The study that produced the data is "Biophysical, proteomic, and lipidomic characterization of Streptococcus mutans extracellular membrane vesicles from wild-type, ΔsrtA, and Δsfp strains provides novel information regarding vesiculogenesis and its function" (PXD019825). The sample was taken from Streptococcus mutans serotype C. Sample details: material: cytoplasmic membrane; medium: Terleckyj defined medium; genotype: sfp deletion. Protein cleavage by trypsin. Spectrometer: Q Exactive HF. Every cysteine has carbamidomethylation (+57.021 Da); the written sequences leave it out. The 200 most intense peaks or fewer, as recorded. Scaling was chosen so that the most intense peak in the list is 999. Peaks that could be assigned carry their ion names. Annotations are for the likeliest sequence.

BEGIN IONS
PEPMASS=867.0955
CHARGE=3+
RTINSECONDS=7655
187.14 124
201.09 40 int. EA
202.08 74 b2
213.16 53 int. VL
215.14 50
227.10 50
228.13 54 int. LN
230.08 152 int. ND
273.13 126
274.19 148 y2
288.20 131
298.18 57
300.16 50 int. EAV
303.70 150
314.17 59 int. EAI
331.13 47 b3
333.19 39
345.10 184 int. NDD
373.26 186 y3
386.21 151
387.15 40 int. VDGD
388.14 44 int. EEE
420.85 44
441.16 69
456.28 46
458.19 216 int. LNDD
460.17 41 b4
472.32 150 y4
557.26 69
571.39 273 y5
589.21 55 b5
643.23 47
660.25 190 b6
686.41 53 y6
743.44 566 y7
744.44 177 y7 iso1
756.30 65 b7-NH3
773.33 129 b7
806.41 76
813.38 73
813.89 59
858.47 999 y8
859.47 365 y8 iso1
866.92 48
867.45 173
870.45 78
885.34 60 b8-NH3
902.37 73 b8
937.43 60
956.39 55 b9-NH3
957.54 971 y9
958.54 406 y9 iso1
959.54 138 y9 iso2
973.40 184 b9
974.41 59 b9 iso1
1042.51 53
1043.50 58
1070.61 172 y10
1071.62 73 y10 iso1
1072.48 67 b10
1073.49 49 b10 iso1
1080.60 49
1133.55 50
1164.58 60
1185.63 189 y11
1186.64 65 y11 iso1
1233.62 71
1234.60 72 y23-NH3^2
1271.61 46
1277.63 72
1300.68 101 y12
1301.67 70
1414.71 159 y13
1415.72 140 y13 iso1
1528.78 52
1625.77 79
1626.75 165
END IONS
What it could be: {"NSEEEAIEAVLNDDIVDGDVVVVR": "high, 99%"}
Modified residues: none | Elemental formula: C109H179N29O44 | Precursor error: -0.5 ppm | Matched intensity: 75% | Bonds covered: 21 of 23 | Measured neutral mass: 2598.265 Da | Peptide ends: one end was not made by the enzyme | Order not fixed by the main ion series: N1-S2, V23-R24